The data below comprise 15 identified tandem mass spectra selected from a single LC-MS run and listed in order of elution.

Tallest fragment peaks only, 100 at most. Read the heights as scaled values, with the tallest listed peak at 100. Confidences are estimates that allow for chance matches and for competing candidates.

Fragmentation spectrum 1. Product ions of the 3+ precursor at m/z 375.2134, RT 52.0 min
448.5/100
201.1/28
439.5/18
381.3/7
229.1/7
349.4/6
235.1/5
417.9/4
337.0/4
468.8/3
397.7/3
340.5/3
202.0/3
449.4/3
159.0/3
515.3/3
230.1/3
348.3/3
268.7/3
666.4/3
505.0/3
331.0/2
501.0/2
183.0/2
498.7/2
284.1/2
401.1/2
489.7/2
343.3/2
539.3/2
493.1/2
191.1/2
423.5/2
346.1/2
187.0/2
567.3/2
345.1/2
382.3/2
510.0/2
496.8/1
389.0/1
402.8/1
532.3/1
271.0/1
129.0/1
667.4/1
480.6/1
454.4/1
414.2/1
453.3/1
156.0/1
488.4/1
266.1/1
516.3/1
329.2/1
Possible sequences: {"DLTKVWPHK": "99%"}
Peak annotations: immonium W at 159.0, a2 at 201.1, b2 at 229.1, y3 at 381.3, y3 iso1 at 382.3, y6^2 at 397.7, y7-H2O^2 at 439.5, y7^2 at 448.5, y8^2 at 505.0, y5 at 666.4, y5 iso1 at 667.4

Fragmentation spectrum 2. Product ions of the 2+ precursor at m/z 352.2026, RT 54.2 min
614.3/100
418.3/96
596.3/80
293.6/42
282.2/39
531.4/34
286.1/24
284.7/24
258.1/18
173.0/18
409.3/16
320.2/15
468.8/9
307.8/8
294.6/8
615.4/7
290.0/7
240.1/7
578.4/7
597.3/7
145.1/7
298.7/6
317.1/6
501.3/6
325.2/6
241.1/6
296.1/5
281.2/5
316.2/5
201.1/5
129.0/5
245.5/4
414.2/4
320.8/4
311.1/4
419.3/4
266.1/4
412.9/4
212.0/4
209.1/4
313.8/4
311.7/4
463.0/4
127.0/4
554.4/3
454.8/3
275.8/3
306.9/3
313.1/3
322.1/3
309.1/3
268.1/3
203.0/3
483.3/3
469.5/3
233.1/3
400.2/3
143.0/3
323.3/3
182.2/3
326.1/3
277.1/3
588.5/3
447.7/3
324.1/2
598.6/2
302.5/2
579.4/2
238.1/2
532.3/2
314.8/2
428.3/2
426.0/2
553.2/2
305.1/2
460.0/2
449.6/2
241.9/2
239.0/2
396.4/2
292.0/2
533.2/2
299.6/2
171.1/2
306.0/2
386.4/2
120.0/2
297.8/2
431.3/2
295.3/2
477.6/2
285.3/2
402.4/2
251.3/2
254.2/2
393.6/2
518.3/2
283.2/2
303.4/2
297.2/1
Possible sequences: {"DGLKSLA": "99%"}
Peak annotations: a2 at 145.1, b2 at 173.0, a3 at 258.1, b3 at 286.1, b6^2 at 307.8, y4-H2O at 400.2, b4 at 414.2, y4 at 418.3, y4 iso1 at 419.3, b5 at 501.3, y5 at 531.4, y5 iso1 at 532.3, b6-H2O at 596.3, b6 at 614.3, b6 iso1 at 615.4

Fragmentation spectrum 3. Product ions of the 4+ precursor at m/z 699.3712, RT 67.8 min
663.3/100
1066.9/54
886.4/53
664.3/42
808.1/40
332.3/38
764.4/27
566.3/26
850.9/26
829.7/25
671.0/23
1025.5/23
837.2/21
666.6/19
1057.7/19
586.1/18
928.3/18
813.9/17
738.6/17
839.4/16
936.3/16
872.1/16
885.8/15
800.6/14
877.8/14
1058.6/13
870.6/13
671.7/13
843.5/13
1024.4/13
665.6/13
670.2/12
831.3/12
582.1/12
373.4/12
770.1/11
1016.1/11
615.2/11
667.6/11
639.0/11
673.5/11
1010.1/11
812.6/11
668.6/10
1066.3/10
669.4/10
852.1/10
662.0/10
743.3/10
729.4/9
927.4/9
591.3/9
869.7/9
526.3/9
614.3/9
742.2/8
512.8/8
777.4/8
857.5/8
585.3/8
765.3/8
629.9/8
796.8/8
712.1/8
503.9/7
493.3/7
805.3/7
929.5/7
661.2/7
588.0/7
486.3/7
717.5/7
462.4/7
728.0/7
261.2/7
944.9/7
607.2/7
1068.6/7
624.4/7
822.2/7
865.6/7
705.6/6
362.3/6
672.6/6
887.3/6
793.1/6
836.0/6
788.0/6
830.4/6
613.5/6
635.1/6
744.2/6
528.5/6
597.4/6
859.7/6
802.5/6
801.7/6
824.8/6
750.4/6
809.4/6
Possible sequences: {"DEKIQKDKAEAESKGLPYTPPLSLH": "99%"}
Peak annotations: y6^2 at 332.3, b4 at 486.3, y5 at 566.3, b5 at 614.3, y12^2 at 662.0, y6 at 663.3, y6 iso1 at 664.3, y7 at 764.4, y7 iso1 at 765.3, y14^2 at 770.1, y22^3 at 808.1, b15^2 at 829.7, b7-H2O at 839.4, b7 at 857.5, b16^2 at 886.4, y8 at 927.4, b18^2 at 1016.1, y9 at 1024.4, b19^2 at 1066.9

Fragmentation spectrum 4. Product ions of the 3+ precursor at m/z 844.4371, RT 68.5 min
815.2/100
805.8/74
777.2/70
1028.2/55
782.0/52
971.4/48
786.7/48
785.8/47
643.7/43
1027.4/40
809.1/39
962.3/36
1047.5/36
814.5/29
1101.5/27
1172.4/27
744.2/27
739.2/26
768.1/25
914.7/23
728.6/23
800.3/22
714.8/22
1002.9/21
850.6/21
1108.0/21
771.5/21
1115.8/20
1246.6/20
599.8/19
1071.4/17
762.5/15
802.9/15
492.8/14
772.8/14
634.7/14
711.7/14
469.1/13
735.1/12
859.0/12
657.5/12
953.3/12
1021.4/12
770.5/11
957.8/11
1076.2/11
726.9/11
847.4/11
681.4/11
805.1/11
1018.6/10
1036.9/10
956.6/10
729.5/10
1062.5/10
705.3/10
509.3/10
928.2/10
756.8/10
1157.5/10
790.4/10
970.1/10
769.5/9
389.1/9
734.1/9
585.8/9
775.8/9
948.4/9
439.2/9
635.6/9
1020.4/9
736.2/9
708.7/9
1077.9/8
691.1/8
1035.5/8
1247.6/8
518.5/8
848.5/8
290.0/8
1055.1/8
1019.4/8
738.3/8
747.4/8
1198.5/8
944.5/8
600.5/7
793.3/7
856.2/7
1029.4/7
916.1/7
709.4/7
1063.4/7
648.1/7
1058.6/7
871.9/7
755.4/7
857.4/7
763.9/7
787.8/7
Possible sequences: {"DSVHGGRVKVYSPSTEKLIC[Carbamidomethyl]EVA": "99%"}
Peak annotations: b4 at 439.2, b11^2 at 599.8, b12^2 at 643.7, y21^3 or b15-H2O^2 at 777.2, b21^3 at 782.0, b15^2 at 785.8, b8-H2O at 790.4, b16^2 at 850.6, b17^2 at 914.7, y8-NH3 at 944.5, b18^2 at 971.4, b19^2 at 1027.4, b10 at 1035.5, y19^2 at 1047.5, y9 at 1062.5, y9 iso1 at 1063.4, b20^2 at 1108.0, y20^2 at 1115.8, b21^2 at 1172.4, b11 at 1198.5, y11 at 1246.6, y11 iso1 at 1247.6

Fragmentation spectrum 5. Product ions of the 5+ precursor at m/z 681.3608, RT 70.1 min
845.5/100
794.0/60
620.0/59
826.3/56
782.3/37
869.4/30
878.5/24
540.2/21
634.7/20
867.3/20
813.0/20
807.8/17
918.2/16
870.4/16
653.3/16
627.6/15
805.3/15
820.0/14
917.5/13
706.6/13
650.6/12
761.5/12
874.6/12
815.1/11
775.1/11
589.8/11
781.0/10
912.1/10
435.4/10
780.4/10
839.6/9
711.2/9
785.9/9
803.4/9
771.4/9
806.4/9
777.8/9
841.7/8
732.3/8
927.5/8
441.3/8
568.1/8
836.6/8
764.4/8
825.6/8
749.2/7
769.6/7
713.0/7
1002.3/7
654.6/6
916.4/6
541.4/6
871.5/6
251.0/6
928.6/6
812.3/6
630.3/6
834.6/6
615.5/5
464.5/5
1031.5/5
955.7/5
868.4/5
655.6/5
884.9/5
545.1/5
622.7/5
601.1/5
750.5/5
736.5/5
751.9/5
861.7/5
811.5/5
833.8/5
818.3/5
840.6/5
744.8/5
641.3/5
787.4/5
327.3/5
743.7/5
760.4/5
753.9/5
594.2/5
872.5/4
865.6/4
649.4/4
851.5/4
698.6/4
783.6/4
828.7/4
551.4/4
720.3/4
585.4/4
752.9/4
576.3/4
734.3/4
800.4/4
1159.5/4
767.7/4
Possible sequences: {"DYAERAVPEQIKHKVNEKGELVSEIVRHE": "99%"}
Peak annotations: a2 at 251.0, y7^2 at 435.4, y4 at 540.2, y4 iso1 at 541.4, y5 at 653.3, y18^3 at 711.2, y6 at 782.3, b7 at 805.3, b7 iso1 at 806.4, y14^2 at 820.0, b22^3 at 845.5, y7 at 869.4, y7 iso1 at 870.4, b24^3 or y24-H2O^3 at 917.5, b9 at 1031.5, b10 at 1159.5

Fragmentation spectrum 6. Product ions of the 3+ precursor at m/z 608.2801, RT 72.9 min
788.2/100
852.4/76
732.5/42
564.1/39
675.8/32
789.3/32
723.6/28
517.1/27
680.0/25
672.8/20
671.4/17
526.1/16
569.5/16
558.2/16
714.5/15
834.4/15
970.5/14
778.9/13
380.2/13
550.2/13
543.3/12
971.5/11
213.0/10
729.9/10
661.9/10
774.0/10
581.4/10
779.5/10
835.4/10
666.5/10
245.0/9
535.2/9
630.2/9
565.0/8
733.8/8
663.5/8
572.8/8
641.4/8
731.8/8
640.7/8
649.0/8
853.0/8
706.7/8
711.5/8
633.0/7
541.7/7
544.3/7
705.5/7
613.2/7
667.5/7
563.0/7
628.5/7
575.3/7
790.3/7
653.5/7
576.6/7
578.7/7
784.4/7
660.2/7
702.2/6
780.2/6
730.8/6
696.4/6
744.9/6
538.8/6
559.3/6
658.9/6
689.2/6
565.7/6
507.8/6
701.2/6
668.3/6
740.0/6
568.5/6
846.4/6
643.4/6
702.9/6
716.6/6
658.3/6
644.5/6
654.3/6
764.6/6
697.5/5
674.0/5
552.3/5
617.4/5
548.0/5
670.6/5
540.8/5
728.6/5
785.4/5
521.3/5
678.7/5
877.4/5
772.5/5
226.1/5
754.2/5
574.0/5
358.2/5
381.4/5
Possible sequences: {"DSNYHFLRPEVSEET": "99%"}
Peak annotations: y5 at 564.1, y5 iso1 at 565.0, b10^2 at 630.2, y11-H2O^2 at 663.5, y11^2 at 672.8, b11^2 at 680.0, b12-H2O^2 at 714.5, b12^2 at 723.6, b13-H2O^2 at 778.9, b13^2 at 788.2, b14^2 at 852.4, b7 at 877.4

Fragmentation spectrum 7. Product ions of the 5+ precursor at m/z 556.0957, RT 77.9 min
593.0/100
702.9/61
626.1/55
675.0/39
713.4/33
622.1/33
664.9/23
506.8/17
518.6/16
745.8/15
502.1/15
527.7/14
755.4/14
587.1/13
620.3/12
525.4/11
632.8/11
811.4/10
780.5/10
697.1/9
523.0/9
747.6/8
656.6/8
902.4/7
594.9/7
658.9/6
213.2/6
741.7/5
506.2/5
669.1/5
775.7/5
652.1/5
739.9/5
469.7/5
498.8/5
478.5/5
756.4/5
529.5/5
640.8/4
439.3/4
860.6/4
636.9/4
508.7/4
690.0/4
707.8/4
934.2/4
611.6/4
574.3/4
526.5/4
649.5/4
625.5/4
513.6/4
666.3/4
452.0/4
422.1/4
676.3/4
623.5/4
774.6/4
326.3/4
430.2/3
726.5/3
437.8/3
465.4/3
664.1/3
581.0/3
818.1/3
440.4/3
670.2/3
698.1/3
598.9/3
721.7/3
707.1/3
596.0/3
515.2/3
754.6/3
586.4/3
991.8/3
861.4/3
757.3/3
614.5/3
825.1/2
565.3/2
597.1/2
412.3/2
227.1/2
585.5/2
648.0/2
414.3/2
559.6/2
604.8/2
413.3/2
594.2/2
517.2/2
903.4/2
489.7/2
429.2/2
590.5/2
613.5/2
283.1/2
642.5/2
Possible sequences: {"DGKEIPDFVLNREPYRHATVLVAH": "99%"}
Peak annotations: y2 at 227.1, y3 at 326.3, b4 at 430.2, y4 at 439.3, b5-H2O at 525.4, b5-H2O iso1 at 526.5, y15^3 at 593.0, y16^3 at 626.1, y11^2 at 632.8, y17^3 at 675.0, y12^2 at 697.1, y18^3 or b18^3 at 713.4, y19^3 at 745.8, b7 at 755.4, b7 iso1 at 756.4, b20^3 at 780.5, b8 at 902.4, b8 iso1 at 903.4

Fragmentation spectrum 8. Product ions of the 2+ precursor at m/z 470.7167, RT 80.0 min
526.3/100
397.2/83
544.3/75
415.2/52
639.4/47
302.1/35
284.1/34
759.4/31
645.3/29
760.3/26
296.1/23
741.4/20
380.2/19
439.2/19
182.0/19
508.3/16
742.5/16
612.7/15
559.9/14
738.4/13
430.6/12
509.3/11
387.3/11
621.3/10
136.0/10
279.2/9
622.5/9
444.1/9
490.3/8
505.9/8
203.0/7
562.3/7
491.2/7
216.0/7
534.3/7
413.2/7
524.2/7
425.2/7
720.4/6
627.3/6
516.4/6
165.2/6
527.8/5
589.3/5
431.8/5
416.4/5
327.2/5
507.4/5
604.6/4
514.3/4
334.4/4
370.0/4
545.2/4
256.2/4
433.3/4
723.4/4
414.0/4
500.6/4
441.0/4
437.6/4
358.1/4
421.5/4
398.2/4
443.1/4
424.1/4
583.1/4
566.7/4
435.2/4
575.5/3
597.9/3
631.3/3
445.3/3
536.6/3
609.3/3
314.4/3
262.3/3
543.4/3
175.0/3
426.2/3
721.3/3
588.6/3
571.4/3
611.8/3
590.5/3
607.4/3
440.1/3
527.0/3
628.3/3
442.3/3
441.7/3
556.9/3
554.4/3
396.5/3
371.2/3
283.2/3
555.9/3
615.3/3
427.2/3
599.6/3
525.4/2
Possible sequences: {"DSVIETNY": "99%"}
Peak annotations: immonium Y at 136.0, y1 at 182.0, b3-H2O at 284.1, y2 at 296.1, b3 at 302.1, y3-NH3 at 380.2, a4 at 387.3, y3 at 397.2, y3 iso1 at 398.2, b4 at 415.2, y4 at 526.3, b5 at 544.3, b5 iso1 at 545.2, y5-H2O at 621.3, b6-H2O at 627.3, b6-H2O iso1 at 628.3, y5 at 639.4, b6 at 645.3, y6-H2O at 720.4, y6 at 738.4, b7-H2O at 741.4, b7 at 759.4

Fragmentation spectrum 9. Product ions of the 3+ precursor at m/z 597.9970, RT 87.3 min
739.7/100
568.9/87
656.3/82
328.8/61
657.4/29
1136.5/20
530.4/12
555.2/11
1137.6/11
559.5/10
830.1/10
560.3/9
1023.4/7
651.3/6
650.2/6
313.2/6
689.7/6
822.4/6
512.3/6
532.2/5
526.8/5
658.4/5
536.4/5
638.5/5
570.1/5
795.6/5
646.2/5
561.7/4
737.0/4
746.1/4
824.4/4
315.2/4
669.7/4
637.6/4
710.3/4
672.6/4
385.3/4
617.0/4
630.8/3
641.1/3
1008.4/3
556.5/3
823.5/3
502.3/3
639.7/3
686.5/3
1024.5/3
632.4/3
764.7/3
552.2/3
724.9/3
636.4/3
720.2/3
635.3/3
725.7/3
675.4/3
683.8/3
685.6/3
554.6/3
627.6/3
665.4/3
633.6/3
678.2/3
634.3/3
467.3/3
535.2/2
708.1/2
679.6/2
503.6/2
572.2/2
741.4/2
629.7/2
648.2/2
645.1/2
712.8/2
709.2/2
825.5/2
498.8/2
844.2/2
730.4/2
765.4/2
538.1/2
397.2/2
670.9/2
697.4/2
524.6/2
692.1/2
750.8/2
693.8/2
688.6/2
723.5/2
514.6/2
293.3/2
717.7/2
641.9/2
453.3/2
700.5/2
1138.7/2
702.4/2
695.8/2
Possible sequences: {"DAQPSKIPWLPGGKINA": "99%"}
Peak annotations: b3 at 315.2, y7^2 at 328.8, y5 at 502.3, y6 at 559.5, b10^2 at 568.9, y7 at 656.3, y7 iso1 at 657.4, y14^2 at 739.7, y16-H2O^2 at 830.1, b9 at 1023.4, b9 iso1 at 1024.5, b10 at 1136.5, b10 iso1 at 1137.6

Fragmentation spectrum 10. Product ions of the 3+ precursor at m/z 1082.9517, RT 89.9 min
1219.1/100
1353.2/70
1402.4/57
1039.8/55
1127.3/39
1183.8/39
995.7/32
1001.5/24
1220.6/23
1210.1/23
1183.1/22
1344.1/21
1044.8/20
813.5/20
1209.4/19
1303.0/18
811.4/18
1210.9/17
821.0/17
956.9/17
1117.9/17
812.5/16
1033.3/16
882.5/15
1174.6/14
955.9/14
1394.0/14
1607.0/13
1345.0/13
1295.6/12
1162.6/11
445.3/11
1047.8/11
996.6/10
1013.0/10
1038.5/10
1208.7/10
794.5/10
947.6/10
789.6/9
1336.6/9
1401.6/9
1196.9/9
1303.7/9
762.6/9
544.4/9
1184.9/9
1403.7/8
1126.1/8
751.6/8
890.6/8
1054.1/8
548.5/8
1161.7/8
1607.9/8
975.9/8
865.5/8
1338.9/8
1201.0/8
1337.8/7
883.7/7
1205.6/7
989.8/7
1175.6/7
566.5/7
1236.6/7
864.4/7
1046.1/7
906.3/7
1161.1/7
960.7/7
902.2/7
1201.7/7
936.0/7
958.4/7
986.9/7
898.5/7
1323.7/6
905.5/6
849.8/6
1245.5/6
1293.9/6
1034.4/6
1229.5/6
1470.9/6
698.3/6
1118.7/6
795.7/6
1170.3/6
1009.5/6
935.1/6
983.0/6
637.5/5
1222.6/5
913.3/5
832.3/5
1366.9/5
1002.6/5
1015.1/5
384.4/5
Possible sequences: {"DGDKTKWGGKGVLKAVGNVNNIIAPAVVKANL": "90%"}
Peak annotations: y4 at 445.3, y5 at 544.4, b22^3 at 751.6, y8-NH3 at 794.5, y8-NH3 iso1 at 795.7, y8 at 811.4, b16^2 at 821.0, y9-NH3 at 865.5, y9 at 882.5, y9 iso1 at 883.7, b19^2 at 955.9, y10 at 995.7, y10 iso1 at 996.6, b20^2 at 1013.0, b31^3 at 1039.8, y31^3 at 1044.8, b22-H2O^2 at 1117.9, b23^2 at 1183.1, y25^2 at 1208.7, b24^2 at 1219.1, y12 at 1222.6, b12 at 1229.5, b26^2 at 1303.0, y13 at 1336.6, y13 iso1 at 1337.8, b28^2 at 1401.6, b14 at 1470.9, y16 at 1607.0, y16 iso1 at 1607.9

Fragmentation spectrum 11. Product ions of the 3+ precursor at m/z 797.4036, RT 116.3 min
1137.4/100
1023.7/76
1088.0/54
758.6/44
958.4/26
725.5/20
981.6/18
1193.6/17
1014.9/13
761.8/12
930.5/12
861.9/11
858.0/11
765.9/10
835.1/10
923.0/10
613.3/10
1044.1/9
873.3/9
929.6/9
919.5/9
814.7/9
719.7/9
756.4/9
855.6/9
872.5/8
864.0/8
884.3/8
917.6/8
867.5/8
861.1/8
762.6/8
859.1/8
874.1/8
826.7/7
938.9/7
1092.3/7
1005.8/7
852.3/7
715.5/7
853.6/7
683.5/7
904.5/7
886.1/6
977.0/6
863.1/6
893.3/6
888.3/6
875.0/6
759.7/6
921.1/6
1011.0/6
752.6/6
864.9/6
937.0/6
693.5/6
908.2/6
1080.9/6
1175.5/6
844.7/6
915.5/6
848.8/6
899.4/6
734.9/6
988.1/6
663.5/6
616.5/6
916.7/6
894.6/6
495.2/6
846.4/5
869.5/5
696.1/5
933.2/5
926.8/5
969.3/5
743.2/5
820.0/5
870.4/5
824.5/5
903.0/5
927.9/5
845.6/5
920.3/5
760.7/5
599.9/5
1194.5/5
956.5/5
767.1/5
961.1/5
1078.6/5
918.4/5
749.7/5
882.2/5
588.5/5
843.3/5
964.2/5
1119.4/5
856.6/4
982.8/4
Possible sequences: {"DAPSFEEQSTTPEILETGIKVV": "90%"}
Peak annotations: y16^2 at 872.5, b8 at 904.5, b17-H2O^2 at 929.6, b19^2 at 1023.7, b20^2 at 1088.0, b21^2 at 1137.4, b11 at 1193.6, b11 iso1 at 1194.5

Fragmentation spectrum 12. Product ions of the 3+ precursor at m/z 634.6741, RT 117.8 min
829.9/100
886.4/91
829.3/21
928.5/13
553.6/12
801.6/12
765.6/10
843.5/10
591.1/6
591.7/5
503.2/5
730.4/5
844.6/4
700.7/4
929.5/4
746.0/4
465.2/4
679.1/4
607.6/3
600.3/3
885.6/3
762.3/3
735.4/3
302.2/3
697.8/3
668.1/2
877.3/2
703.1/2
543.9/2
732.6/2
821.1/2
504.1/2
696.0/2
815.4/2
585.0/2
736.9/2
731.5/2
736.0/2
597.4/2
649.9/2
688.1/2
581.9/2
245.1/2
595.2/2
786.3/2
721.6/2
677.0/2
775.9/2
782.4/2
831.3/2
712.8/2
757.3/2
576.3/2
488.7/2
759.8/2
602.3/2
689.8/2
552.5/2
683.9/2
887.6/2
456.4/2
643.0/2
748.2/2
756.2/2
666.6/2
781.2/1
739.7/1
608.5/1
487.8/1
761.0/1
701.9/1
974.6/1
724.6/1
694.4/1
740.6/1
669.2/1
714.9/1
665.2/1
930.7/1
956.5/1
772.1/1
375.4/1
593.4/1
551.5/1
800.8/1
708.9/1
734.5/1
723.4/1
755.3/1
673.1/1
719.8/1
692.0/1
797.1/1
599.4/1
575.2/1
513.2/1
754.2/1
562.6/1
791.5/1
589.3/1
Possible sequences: {"DWAARSQLPKFVEELI": "99%"}
Peak annotations: b2 at 302.2, y4 at 503.2, y4 iso1 at 504.1, b14^3 at 553.6, b5 at 600.3, b12^2 at 700.7, b7 at 815.4, b14^2 at 829.3, b15^2 at 886.4, b8 at 928.5, b8 iso1 at 929.5

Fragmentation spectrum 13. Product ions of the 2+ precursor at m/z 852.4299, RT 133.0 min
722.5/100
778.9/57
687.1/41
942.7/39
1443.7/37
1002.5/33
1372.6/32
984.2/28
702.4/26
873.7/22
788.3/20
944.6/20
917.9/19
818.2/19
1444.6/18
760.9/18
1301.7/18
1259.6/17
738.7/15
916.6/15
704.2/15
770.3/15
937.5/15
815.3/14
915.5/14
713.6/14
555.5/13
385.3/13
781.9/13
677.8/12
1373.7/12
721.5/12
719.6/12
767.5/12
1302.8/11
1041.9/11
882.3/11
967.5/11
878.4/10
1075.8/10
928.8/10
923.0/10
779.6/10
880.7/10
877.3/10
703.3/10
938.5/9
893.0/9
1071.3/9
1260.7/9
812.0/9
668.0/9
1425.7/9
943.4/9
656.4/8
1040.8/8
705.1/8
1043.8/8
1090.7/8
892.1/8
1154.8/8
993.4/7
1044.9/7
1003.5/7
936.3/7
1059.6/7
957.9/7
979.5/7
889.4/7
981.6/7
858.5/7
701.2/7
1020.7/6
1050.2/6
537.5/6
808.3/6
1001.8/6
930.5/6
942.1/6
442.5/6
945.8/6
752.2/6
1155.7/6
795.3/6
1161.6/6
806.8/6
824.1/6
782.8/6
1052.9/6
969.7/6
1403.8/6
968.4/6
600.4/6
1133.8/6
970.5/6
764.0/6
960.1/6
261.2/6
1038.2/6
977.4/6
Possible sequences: {"DVSTPAGC[Carbamidomethyl]TISGLLALE": "99%"}
Peak annotations: y2 at 261.2, a7 at 600.4, y7 at 702.4, y7 iso1 at 703.3, b8-H2O at 770.3, b8 at 788.3, b9 at 889.4, y9 at 916.6, b10 at 1002.5, b10 iso1 at 1003.5, b13 at 1259.6, b13 iso1 at 1260.7, y13 at 1301.7, y13 iso1 at 1302.8, b14 at 1372.6, b14 iso1 at 1373.7, b15-H2O at 1425.7, b15 at 1443.7, b15 iso1 at 1444.6

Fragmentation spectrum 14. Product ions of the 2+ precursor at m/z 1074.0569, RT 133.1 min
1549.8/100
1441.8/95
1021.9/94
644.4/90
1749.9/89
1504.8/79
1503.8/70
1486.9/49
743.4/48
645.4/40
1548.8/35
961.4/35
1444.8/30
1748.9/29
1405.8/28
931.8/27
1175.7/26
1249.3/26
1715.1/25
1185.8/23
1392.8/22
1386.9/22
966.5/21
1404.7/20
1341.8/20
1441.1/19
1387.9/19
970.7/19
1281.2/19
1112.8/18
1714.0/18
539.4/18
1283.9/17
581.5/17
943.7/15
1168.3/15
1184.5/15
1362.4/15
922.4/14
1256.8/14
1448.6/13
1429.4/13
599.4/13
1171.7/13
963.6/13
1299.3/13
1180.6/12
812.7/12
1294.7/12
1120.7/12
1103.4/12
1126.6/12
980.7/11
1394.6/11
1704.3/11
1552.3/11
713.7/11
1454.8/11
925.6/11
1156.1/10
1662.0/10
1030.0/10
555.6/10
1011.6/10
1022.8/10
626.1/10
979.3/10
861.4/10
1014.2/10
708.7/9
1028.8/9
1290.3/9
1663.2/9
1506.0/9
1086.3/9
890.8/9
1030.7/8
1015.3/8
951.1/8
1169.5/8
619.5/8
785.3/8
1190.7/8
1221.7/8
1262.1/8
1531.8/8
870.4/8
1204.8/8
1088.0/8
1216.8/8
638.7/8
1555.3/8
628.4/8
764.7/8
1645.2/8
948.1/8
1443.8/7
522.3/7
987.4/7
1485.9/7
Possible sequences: {"DLAVSLPNC[Carbamidomethyl]LTGYVPITNIS": "90%"}
Peak annotations: b6 at 599.4, y6 at 644.4, y6 iso1 at 645.4, y7 at 743.4, y9 at 963.6, b13 at 1404.7, b14-H2O at 1485.9, b14 at 1503.8, b14 iso1 at 1504.8, y14-NH3 at 1531.8, y14 at 1548.8, y15 at 1662.0, y15 iso1 at 1663.2, b16 at 1714.0, y16 at 1748.9

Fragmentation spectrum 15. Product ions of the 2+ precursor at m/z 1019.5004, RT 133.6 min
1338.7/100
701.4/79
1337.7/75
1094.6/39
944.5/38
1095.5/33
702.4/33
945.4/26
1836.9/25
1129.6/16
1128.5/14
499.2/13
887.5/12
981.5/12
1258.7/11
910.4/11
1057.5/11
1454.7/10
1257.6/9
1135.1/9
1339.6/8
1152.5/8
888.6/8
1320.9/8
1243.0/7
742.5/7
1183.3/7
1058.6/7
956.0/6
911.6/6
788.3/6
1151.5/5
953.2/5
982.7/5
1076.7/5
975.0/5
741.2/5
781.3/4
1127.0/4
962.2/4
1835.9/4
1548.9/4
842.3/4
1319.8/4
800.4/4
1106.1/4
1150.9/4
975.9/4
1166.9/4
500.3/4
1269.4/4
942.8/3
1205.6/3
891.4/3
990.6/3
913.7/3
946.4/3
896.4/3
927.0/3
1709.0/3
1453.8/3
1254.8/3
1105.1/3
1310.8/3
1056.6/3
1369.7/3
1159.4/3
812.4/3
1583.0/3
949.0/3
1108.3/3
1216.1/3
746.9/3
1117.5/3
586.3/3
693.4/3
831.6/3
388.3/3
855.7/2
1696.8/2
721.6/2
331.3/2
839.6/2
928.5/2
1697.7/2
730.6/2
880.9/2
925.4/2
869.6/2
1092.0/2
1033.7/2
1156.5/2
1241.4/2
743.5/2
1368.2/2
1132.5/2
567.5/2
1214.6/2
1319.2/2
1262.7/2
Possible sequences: {"DLIDQPVEAIGWPLC[Carbamidomethyl]QPS": "99%"}
Peak annotations: y3 at 331.3, y5-H2O at 586.3, y6 at 701.4, y6 iso1 at 702.4, y7 at 887.5, y7 iso1 at 888.6, b8 at 910.4, y8 at 944.5, y8 iso1 at 945.4, b9 at 981.5, b9 iso1 at 982.7, y9 at 1057.5, y9 iso1 at 1058.6, b10 at 1094.6, b10 iso1 at 1095.5, y10 at 1128.5, b11 at 1151.5, y11 at 1257.6, b12 at 1337.7, y12-H2O at 1338.7, y13 at 1453.8, y15 at 1696.8, y15 iso1 at 1697.7, b16 at 1835.9

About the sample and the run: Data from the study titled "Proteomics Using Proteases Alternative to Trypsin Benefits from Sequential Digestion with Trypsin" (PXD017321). Sample: Schizosaccharomyces pombe OY26. MS instrument: LTQ Orbitrap Elite | fragmentation: CID. Low-resolution MS/MS; allow 0.5 m/z on fragment masses.